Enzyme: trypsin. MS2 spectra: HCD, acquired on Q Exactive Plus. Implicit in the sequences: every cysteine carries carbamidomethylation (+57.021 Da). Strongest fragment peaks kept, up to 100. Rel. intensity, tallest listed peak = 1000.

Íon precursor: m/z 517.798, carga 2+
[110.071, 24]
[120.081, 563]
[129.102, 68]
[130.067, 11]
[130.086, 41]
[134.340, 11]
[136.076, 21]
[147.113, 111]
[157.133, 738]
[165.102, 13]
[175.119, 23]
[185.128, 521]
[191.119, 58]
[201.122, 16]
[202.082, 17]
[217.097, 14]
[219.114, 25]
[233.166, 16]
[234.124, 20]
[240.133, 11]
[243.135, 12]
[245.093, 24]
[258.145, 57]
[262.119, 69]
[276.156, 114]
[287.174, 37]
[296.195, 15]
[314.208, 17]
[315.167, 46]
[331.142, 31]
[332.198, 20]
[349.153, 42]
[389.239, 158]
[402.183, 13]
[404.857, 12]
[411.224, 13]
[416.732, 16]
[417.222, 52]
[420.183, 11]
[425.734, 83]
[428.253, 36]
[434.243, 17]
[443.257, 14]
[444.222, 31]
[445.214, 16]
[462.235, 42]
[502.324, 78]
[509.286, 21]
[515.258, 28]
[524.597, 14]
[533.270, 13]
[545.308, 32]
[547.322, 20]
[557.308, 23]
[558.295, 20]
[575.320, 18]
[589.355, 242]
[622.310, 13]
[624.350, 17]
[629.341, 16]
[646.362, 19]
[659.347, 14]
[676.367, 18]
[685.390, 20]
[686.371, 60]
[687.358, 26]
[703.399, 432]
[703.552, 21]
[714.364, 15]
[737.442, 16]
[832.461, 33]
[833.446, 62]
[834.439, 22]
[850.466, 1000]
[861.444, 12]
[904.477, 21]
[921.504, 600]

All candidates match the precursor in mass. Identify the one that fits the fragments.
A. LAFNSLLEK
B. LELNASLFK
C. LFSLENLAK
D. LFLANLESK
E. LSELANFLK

Choice A, LAFNSLLEK. A count of matched b and y ions gives 13 for A, 3 for B, 2 for C, 2 for D and 4 for E.

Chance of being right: 99%
Assigned peaks:
ion	m/z
imm(F)	120.08
y1-H2O	129.10
y1-NH3	130.09
y1	147.11
a2	157.13
b2	185.13
internal-AF-CO	191.12
internal-SL	201.12
internal-NS	202.08
internal-AF	219.11
internal-FN-CO	234.12
internal-LE	243.14
y2-H2O	258.15
internal-FN	262.12
y2	276.16
internal-SLL-H2O	296.20
internal-SLL	314.21
internal-NSL	315.17
internal-FNS-H2O	331.14
b3	332.20
internal-FNS	349.15
y3	389.24
y7-H2O²⁺	416.73
y7-NH3²⁺	417.22
y7²⁺	425.73
internal-NSLL	428.25
internal-FNSL	462.24
y4	502.32
precursor-NH3²⁺	509.29
b5-H2O	515.26
b5	533.27
y5	589.36
b6	646.36
y6-H2O	685.39
y6-NH3	686.37
y6	703.40
y7-H2O	832.46
y7-NH3	833.45
y7	850.47
y8-NH3	904.48
y8	921.50